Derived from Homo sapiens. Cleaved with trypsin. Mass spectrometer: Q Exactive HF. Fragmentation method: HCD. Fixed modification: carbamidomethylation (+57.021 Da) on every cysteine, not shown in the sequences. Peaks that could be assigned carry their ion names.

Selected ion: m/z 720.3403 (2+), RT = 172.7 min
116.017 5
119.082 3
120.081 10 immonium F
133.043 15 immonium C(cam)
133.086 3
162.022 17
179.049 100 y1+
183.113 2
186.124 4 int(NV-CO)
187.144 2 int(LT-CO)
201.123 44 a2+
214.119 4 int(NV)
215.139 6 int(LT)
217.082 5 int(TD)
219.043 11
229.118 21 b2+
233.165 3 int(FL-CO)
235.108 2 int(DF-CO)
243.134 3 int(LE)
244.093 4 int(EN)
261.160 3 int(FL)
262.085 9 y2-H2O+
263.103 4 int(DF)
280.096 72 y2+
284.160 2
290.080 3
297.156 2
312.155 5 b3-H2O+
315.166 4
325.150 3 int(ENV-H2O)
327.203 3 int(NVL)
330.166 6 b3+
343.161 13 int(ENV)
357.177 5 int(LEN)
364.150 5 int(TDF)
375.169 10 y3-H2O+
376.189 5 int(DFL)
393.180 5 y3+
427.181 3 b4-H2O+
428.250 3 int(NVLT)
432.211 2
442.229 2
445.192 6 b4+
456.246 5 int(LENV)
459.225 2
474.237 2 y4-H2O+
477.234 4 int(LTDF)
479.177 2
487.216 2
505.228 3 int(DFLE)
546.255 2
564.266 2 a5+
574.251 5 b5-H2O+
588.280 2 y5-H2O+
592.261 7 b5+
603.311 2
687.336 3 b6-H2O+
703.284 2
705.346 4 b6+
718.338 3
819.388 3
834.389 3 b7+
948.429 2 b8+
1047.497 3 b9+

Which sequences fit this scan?
DLTDFLENVLTC
Match probability: 0.99

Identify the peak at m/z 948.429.
Peak at m/z 948.429, assigned b8+: the first 8 residues (DLTDFLEN), charge 1+.

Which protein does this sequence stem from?
Collagen alpha-3(VI) chain (COL6A3, P12111), residues 2573 to 2584.

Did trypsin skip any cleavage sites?
Missed sites: 0.

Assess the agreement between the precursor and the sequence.
The theoretical m/z is 720.3398, which gives an error of +0.7 ppm.